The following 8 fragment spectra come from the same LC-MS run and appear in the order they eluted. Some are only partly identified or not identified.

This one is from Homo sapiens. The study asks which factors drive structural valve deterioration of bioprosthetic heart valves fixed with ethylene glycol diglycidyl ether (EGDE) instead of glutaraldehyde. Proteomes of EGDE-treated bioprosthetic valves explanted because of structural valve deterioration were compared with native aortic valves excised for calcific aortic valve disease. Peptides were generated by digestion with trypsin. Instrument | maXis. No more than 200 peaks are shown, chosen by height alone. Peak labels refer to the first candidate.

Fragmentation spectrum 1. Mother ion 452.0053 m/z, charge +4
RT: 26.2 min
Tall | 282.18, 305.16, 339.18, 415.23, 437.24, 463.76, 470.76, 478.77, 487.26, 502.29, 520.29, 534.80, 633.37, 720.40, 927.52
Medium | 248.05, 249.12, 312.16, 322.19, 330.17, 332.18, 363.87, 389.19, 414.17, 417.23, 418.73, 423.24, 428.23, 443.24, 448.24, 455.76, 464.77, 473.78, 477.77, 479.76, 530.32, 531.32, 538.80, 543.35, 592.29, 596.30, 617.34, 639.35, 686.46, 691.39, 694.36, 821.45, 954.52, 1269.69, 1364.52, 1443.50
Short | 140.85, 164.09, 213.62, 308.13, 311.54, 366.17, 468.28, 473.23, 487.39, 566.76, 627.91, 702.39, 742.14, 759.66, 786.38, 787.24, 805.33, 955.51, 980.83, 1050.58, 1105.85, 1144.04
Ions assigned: y2 at 322.19, y3 at 423.24, y4 at 520.29, y5 at 633.37, y6 at 720.40, b8^2 at 437.24, y2-NH3 at 305.16, y4-H2O at 502.29, y6-H2O at 702.39, b4-H2O at 417.23, b5-H2O at 530.32, b6-H2O at 617.34, b8-H2O^2 at 428.23, b9-H2O at 954.52, b9-H2O^2 at 477.77, b5-H2O isotope at 531.32
Match: PVHTISHTVISLPTFR
Certainty: 90%
Close rivals: nothing close
Formula: C83H133N23O22; Protein: Fibulin-1 (FBLN1, P23142); Order taken from the database: P1-T8, V9-I10, F15-R16

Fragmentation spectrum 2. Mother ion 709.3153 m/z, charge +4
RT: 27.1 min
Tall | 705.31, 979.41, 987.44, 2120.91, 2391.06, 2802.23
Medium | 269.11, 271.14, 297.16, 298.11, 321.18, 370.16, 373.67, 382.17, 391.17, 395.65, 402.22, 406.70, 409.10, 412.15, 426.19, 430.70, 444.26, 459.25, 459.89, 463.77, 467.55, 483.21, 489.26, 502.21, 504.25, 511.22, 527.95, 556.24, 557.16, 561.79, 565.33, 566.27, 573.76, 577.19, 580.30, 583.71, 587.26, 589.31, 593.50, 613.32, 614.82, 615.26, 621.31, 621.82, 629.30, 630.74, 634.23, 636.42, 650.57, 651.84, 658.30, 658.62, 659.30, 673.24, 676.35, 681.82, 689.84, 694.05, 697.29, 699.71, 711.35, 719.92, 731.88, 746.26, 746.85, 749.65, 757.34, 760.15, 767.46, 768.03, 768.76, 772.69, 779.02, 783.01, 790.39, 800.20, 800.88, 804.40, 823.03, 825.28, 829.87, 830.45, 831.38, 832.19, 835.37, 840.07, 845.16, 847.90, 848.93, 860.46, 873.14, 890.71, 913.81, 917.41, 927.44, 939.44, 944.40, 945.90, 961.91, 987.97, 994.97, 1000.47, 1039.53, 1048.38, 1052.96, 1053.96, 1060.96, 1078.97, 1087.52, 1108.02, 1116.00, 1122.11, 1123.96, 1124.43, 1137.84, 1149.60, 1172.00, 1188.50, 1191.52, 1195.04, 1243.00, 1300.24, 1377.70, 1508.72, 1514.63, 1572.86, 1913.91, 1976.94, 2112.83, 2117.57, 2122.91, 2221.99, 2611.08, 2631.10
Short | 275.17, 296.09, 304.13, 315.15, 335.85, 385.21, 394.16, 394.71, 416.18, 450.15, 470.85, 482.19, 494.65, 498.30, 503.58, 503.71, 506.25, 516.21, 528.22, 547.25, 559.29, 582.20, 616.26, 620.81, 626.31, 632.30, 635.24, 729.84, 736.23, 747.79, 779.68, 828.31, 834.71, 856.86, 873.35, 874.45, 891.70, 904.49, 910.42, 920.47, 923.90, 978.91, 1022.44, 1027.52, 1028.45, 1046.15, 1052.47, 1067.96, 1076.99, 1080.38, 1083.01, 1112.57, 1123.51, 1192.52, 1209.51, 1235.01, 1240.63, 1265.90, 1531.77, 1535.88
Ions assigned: -
Match: no reliable match

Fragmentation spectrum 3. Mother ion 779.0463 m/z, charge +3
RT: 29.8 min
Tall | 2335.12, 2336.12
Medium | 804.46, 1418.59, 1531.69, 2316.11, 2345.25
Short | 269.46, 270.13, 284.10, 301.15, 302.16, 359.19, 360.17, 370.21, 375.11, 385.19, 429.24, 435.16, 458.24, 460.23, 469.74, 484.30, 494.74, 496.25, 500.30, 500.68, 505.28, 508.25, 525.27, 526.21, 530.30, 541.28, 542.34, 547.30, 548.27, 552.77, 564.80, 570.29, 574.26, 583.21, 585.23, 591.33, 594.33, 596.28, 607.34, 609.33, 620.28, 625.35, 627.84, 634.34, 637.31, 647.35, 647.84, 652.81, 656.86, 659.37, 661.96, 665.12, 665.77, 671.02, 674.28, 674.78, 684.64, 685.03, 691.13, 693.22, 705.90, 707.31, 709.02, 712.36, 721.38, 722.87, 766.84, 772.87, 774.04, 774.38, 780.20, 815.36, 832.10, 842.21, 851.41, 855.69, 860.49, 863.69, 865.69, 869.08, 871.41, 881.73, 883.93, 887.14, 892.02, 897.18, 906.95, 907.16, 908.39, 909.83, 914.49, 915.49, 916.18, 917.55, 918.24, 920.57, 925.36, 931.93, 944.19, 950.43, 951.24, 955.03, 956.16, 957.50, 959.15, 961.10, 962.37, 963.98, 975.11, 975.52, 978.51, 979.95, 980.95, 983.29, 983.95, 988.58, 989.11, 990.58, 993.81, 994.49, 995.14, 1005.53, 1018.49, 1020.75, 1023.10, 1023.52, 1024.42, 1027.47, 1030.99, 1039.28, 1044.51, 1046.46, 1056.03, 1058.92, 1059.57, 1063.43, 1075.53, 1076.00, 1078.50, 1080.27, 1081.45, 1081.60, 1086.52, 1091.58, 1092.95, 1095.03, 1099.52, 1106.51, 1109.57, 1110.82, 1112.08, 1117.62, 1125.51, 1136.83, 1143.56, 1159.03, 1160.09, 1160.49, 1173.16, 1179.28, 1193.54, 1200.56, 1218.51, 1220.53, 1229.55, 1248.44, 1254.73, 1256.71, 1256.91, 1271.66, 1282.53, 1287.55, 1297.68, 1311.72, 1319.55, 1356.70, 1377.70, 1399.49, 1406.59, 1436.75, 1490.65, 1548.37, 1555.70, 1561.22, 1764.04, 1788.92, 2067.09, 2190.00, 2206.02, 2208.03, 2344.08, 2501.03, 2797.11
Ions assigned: y5 at 594.33, y7 at 804.46, y8 at 917.55, y9 at 988.58, y10 at 1117.62, y11^2 at 627.84, y12 at 1311.72, y13^2 at 705.90, b3 at 301.15, b8 at 925.36, b9 at 1024.42, b10 at 1081.45, b11 at 1218.51, b12^2 at 674.28, b13 at 1418.59, b14 at 1531.69, b16^2 at 871.41, b19^2 at 1030.99, b20^2 at 1095.03, y3-NH3 at 359.19, y4-H2O at 505.28, y12-H2O^2 at 647.35, y12-NH3^2 at 647.84, y20-NH3 at 2190.00, b10-H2O at 1063.43, b12-NH3^2 at 665.77, b20-NH3^2 at 1086.52, precursor at 2335.12, precursor isotope at 2336.12
Match: KGDT[Dehydrated]FSC[Carbamidomethyl]M[Oxidation]VGHEALPLAFTQK
Certainty: 15%
Close rivals: KGDTFS[Dehydrated]C[Carbamidomethyl]M[Oxidation]VGHEALPLAFTQK 10%; KGD[Dehydrated]TFSC[Carbamidomethyl]M[Oxidation]VGHEALPLAFTQK 10%
Localization is not certain.

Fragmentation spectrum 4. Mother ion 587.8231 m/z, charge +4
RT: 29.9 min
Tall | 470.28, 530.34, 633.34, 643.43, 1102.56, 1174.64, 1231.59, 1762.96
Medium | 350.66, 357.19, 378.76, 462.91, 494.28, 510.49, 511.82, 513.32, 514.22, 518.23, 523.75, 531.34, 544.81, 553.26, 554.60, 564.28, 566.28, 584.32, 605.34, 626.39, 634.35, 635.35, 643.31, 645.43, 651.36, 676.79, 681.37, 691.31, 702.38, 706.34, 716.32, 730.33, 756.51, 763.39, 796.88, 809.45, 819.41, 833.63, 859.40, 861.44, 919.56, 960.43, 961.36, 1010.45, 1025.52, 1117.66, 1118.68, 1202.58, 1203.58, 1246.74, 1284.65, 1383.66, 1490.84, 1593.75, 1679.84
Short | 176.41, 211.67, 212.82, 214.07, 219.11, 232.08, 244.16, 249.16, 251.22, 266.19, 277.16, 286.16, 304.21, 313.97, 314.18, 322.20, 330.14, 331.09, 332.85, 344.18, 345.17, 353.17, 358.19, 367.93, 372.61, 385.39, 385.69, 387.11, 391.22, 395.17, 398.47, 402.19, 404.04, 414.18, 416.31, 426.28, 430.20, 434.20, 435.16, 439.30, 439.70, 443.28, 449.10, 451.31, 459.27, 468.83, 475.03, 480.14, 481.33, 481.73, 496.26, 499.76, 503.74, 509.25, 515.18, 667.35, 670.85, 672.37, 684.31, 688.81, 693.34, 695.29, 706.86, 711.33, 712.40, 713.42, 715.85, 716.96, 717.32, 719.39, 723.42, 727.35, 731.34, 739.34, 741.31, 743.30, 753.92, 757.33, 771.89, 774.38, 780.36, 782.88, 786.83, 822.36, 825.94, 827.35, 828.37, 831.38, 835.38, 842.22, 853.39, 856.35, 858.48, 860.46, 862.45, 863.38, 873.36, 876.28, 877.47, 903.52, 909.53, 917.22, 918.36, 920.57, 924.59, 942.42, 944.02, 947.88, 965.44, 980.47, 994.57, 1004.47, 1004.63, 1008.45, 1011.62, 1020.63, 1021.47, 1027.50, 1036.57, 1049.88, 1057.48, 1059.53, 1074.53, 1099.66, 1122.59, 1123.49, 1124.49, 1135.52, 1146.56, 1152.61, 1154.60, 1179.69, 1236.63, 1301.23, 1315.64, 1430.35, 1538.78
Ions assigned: y4 at 530.34, y5 at 643.43, y6 at 756.51, y6^2 at 378.76, y7 at 919.56, y8 at 1020.63, y9 at 1117.66, y10 at 1246.74, y11^2 at 681.37, b5 at 651.36, b9 at 1102.56, b10 at 1231.59, b13^2 at 796.88, y4-NH3 at 513.32, y5-NH3 at 626.39, y9-H2O at 1099.66, y11-H2O^2 at 672.37, b3-H2O at 357.19, b4-H2O at 470.28, b5-H2O at 633.34, b12-H2O^2 at 706.34, precursor^2 at 1174.64, internal LY-CO at 249.16, internal LY at 277.16, y4 isotope at 531.34, b5-H2O isotope at 634.35, b5-H2O 2nd isotope at 635.35, y7 isotope at 920.57
Match: QVFLYPE[Dehydrated]KDEPTYILNIKR
Certainty: 25%
Close rivals: QVFLYPEKD[Dehydrated]EPTYILNIKR 5%
Localization is not certain.

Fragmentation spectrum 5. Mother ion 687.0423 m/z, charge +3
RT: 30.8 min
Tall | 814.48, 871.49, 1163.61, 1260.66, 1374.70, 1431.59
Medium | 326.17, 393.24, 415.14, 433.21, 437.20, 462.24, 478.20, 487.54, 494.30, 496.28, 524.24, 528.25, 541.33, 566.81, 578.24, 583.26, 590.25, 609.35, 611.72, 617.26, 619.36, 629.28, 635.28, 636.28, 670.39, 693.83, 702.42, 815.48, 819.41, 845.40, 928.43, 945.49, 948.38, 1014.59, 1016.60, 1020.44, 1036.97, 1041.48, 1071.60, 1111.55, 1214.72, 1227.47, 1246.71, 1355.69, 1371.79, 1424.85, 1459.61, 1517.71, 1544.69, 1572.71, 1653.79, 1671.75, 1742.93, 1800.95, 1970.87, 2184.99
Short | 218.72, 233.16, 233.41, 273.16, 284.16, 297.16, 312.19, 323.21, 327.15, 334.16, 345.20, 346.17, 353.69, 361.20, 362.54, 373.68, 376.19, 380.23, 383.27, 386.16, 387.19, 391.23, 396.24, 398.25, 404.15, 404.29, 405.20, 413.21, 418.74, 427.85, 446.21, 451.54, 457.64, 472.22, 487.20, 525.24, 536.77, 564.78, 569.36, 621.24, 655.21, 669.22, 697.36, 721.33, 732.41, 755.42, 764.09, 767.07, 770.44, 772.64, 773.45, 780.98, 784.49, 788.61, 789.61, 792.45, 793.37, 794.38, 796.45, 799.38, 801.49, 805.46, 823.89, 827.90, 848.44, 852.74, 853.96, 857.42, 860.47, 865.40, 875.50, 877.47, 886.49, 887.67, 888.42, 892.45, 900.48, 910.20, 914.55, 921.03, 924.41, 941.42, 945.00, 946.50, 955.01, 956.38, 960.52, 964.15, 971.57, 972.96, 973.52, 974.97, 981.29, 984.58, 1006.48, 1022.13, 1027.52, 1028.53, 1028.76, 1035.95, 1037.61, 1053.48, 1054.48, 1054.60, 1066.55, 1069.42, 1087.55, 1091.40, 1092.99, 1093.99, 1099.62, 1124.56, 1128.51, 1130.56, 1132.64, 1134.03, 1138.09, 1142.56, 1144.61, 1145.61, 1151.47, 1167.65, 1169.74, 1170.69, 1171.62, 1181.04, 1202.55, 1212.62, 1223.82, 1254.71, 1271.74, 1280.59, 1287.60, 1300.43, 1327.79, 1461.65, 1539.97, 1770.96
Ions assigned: y7 at 814.48, y9 at 1014.59, y11 at 1214.72, y12 at 1327.79, y13 at 1424.85, y14^2 at 770.44, y17^2 at 945.00, b3 at 433.21, b7 at 845.40, b5-H2O at 617.26, b9-H2O at 1027.52, y7 isotope at 815.48, b9-H2O isotope at 1028.53
Match: [Carbamidomethyl]-LFDSDPITVTVPVEVSRK
Certainty: 35%
Close rivals: nothing close

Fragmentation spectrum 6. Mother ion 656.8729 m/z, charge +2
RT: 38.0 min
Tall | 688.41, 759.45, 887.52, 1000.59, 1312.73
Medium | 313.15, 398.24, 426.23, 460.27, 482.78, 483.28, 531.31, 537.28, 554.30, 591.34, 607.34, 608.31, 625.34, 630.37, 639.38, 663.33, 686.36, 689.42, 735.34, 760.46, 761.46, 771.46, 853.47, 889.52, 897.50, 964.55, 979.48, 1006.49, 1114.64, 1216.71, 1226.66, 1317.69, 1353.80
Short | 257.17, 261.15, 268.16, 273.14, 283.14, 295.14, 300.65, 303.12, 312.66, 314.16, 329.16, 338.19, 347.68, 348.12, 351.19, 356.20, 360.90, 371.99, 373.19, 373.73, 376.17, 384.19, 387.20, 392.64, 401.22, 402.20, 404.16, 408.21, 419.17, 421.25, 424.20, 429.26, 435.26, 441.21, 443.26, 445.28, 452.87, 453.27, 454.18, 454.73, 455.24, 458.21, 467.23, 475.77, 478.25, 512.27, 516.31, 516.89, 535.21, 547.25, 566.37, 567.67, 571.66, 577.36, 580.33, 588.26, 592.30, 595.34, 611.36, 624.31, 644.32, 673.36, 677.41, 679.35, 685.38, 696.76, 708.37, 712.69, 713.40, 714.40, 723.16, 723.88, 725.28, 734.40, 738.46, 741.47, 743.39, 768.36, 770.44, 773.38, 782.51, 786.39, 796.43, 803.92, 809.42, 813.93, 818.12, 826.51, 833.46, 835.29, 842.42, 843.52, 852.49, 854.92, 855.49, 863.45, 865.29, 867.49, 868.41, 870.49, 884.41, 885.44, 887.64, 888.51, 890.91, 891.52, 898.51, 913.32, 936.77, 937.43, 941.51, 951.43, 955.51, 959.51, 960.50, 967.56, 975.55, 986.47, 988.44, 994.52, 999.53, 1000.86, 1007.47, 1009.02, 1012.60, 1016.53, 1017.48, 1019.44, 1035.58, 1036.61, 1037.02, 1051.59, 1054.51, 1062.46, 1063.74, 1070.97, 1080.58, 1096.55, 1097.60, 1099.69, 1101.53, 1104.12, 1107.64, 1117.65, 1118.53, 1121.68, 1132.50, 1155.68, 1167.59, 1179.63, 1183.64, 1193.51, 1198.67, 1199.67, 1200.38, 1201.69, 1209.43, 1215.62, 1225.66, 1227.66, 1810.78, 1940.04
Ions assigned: y3 at 421.25, y6 at 688.41, y7 at 759.45, y8 at 887.52, y9 at 1000.59, y10 at 1114.64, b3 at 313.15, b4 at 426.23, b5 at 554.30, b6 at 625.34, y8-NH3 at 870.49, y10-NH3 at 1097.60, y11-NH3 at 1198.67, b3-H2O at 295.14, b5-NH3 at 537.28, b6-NH3 at 608.31, a4 at 398.24, precursor at 1312.73, y6 isotope at 689.42, y7 isotope at 760.46, y7 2nd isotope at 761.46, y8 isotope at 888.51, y11-NH3 isotope at 1199.67
Match: PTNIQAPAVVFR
Certainty: 90%
Close rivals: nothing close
Formula: C60H97N17O16; Protein: Isoform C of Fibulin-1 (FBLN1, P23142-4); Order taken from the database: P1-T2, P7-V9, V10-R12

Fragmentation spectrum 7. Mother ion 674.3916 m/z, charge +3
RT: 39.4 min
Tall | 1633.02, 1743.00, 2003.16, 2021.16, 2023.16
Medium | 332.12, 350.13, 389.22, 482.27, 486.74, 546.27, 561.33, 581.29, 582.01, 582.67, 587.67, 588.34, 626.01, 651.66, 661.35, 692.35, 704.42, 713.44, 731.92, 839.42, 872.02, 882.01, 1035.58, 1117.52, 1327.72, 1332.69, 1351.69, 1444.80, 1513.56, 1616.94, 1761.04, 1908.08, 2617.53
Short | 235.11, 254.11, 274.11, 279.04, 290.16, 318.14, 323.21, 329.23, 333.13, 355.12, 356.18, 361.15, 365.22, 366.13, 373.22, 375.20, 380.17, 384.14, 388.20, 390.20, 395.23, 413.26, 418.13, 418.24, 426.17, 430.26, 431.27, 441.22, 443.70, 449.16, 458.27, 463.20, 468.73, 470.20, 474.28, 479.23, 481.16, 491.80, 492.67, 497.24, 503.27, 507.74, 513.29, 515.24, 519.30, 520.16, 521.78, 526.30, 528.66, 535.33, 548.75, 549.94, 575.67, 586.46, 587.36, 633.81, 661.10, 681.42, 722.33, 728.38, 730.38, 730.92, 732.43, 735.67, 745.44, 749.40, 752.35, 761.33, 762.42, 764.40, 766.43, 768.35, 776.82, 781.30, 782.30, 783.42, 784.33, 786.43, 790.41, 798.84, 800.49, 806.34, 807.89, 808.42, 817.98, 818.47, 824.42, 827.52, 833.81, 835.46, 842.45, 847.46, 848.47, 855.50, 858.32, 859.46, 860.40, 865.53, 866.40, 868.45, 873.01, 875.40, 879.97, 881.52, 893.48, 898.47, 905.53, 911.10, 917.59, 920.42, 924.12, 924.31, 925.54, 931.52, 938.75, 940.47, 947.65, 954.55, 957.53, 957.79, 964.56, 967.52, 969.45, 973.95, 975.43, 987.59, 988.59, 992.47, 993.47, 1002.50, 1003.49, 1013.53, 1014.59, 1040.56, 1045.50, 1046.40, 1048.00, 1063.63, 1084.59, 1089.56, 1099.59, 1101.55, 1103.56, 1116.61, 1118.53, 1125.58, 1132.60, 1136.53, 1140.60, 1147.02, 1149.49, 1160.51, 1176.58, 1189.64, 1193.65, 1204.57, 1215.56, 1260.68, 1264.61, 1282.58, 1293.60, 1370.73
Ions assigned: -
Match: no reliable match

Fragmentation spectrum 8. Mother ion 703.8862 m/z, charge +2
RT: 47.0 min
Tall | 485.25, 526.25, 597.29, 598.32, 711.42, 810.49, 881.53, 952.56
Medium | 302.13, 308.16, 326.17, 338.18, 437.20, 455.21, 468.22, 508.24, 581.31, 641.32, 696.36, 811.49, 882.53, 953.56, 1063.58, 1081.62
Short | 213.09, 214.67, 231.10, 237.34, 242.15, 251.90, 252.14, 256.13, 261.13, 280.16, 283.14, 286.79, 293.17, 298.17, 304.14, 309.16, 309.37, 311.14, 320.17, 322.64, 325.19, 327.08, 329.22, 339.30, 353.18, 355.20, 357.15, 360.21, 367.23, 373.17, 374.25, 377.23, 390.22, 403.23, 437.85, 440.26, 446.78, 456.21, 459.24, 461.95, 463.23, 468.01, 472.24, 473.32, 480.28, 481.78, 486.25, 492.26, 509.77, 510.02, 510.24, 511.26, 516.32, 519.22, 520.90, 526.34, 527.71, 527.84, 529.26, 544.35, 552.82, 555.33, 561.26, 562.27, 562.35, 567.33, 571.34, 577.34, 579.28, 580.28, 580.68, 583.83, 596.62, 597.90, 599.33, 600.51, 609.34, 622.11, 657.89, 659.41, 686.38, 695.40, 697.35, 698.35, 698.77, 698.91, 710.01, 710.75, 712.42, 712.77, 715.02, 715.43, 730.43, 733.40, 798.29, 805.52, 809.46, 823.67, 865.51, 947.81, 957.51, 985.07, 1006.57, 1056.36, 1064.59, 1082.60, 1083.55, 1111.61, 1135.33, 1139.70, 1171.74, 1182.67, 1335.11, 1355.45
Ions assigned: y2 at 338.18, y3 at 485.25, y5 at 711.42, y6 at 810.49, y7 at 881.53, y8 at 952.56, y9 at 1081.62, y10 at 1182.67, b3 at 326.17, b4 at 455.21, b5 at 526.25, b6 at 597.29, b7 at 696.36, y3-NH3 at 468.22, y4-NH3 at 581.31, y9-H2O at 1063.58, b3-H2O at 308.16, b4-H2O at 437.20, b5-H2O at 508.24, b6-H2O at 579.28, a3 at 298.17, internal TE at 231.10, internal AAV at 242.15, internal FY-CO at 283.14, internal TEA at 302.13, internal FY at 311.14, internal TEAA at 373.17, internal VLLF at 473.32, b3-H2O isotope at 309.16, b4 isotope at 456.21, y3 isotope at 486.25, b6-H2O isotope at 580.28, y5 isotope at 712.42, y6 isotope at 811.49, y7 isotope at 882.53, y8 isotope at 953.56
Match: [Glu->pyro-Glu]-EITEAAVLLFYR
Certainty: 75%
Close rivals: nothing close